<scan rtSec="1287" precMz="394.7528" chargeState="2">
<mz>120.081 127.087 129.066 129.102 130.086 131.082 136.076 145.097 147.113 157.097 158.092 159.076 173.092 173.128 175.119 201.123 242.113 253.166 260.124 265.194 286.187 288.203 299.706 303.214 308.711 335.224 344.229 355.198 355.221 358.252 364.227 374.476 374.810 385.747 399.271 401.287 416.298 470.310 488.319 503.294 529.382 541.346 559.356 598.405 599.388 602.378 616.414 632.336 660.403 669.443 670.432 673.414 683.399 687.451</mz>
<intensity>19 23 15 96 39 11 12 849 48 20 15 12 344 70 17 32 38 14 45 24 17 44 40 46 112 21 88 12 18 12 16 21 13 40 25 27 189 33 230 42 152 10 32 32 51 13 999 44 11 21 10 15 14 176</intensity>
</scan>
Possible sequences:
* TASILRK, 99%
PTMs: none; Molecular formula: C34H65N11O10; Monoisotopic mass: 787.4916 Da; Mass error: -0.7 ppm; Intensity explained: 84%; Bonds covered: 6 of 6; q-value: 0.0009; Protein match: RE1-silencing transcription factor-like isoform X4 (LOC113493546, A0A7E5VGK3); Location: 601-607; Organism: Trichoplusia ni; Precursor neutral mass: 787.491 Da; Residues the ladder does not order: none
Matched peaks:
147.113  y_1+
303.214  y_2+
416.298  y_3+
529.382  y_4+
265.194  y_4++
616.414  y_5+
308.711  y_5++
687.451  y_6+
344.229  y_6++
173.092  b_2+
260.124  b_3+
129.102  y_1-H2O+
130.086  y_1-NH3+
286.187  y_2-NH3+
399.271  y_3-NH3+
598.405  y_5-H2O+
599.388  y_5-NH3+
299.706  y_5-H2O++
669.443  y_6-H2O+
335.224  y_6-H2O++
242.113  b_3-H2O+
355.198  b_4-H2O+
145.097  a_2+
385.747  parent-H2O++
131.082  int(AS-CO)
159.076  int(AS)
173.128  int(SI-CO)
201.123  int(SI)
470.310  int(SILR)

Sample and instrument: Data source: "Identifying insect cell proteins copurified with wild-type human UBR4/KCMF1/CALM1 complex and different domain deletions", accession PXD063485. Sample origin: Trichoplusia ni. Recorded for this sample: strain: High Five cells; material: purified recombinant human UBR4/KCMF1/CALM1 complex with copurified insect proteins; extract: HisTrap affinity and size-exclusion purification. The digestion used trypsin. Mass spectrometer: Orbitrap Exploris 480. Fragmentation method: HCD.